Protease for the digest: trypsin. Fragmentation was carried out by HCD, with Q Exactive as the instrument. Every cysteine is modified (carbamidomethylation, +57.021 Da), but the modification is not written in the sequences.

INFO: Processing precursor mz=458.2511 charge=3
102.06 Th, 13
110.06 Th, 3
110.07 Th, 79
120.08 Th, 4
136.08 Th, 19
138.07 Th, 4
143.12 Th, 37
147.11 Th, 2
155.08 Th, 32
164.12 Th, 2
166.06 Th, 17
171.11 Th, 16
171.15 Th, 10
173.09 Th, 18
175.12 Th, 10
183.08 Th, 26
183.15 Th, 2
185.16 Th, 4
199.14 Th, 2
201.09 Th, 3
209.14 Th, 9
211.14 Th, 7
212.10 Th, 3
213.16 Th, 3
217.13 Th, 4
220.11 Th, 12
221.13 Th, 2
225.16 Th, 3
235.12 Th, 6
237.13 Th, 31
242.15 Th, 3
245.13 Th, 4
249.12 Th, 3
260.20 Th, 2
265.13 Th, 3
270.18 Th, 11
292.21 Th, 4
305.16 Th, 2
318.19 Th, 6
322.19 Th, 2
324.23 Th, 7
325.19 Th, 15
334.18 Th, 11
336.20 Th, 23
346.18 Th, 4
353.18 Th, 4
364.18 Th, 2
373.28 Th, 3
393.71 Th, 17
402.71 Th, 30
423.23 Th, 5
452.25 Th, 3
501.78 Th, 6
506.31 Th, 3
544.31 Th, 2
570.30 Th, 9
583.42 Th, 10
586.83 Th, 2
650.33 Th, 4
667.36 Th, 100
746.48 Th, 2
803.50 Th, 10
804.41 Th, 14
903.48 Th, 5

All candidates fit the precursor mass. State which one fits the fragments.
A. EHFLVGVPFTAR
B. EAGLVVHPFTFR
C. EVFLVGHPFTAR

EAGLVVHPFTFR (B). The counts of b and y ions that match are 1 for A, 13 for B and 1 for C.

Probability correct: 99%
Peaks accounted for: 175.12: y_1+ | 322.19: y_2+ | 423.23: y_3+ | 570.30: y_4+ | 667.36: y_5+ | 334.18: y_5++ | 804.41: y_6+ | 402.71: y_6++ | 903.48: y_7+ | 452.25: y_7++ | 501.78: y_8++ | 586.83: y_10++ | 201.09: b_2+ | 305.16: y_2-NH3+ | 650.33: y_5-NH3+ | 393.71: y_6-H2O++ | 183.08: b_2-H2O+ | 353.18: b_4-H2O+ | 102.06: a_1+ | 173.09: a_2+ | 171.15: VV-CO internal | 185.16: LV-CO internal | 199.14: VV internal | 209.14: VH-CO internal | 213.16: LV internal | 217.13: PF-CO internal | 221.13: FT-CO internal | 235.12: HP internal | 237.13: VH internal | 242.15: AGL internal | 245.13: PF internal | 249.12: FT internal | 270.18: GLV internal | 336.20: VVH internal | 346.18: PFT internal | 110.07: H immonium | 120.08: F immonium
Likely co-fragmented peptide: IGYPIIIK, charge 2, m/z 458.80; its peaks: 147.11: y_1+ | 171.11: b_2+ | 260.20: y_2+ | 373.28: y_3+ | 544.31: b_5+ | 583.42: y_5+ | 746.48: y_6+ | 803.50: y_7+